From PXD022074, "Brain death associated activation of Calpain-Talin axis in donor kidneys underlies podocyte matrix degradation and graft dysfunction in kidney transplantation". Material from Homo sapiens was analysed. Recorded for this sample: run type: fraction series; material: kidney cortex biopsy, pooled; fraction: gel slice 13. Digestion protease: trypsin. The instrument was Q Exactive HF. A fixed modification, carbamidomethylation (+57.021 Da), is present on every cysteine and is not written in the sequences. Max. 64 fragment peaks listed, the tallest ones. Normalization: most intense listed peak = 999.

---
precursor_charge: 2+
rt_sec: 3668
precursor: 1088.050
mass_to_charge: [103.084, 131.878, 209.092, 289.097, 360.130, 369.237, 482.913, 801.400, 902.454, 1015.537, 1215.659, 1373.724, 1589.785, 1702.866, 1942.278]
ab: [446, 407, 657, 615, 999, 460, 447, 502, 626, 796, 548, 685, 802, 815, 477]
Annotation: y7 801.40, y8 +T 902.45, y9 +I 1015.54, y11 +SL 1215.66, y13 +GT 1373.72, y15 +DT 1589.79, y16 +L 1702.87, b3 +GCA 289.10, b4 +A 360.13
Likeliest peptide: GCAAILDTGTSLITGPTEEIR
Reliability: strong
Molecular formula: C91H155N25O34S | Intensity explained: 69% | Bonds covered: 9 of 20